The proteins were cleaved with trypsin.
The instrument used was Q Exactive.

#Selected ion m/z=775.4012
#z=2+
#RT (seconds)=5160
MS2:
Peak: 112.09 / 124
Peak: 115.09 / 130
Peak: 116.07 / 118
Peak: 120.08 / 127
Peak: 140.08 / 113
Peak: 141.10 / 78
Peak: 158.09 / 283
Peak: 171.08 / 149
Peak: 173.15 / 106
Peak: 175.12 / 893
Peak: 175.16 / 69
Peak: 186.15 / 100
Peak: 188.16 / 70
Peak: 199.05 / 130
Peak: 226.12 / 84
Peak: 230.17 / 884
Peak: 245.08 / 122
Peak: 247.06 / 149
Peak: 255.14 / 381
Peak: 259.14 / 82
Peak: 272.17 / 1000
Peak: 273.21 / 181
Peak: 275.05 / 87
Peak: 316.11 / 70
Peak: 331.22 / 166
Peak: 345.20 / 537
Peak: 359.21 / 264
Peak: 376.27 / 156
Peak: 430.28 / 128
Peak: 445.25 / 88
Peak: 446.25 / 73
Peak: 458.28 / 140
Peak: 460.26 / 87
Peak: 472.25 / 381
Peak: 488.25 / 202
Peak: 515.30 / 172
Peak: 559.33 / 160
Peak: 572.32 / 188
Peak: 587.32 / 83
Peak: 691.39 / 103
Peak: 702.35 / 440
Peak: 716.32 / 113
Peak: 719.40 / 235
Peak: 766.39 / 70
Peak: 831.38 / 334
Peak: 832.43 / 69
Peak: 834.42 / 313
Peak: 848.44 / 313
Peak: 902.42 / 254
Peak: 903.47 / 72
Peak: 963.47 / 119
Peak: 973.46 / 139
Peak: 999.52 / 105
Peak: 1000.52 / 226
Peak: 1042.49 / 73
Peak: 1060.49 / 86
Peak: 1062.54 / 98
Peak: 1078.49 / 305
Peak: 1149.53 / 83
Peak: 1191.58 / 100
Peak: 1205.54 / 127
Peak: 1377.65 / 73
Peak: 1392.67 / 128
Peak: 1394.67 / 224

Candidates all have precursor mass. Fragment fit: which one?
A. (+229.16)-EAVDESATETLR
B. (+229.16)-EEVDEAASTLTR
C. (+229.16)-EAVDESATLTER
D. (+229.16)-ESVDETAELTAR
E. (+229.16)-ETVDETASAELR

Select B ((+229.16)-EEVDEAASTLTR). Number of matched b and y ions: 3 for A, 14 for B, 3 for C, 4 for D and 5 for E.

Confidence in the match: 0.99
Peak labels:
175.12 y1
230.17 tag ion
702.35 b4
831.38 b5
848.44 y8
158.09 y1-NH3
359.21 b1
902.42 b6
719.40 y7
488.25 b2
331.22 a1
559.33 a3
973.46 b7
112.09 imm(R-NH3)
963.47 y9
1191.58 y11
1062.54 y10
460.26 a2
1060.49 b8
587.32 b3
259.14 y2-NH3
1042.49 b8-H2O
766.39 prec-H2O++
316.11 internal DEA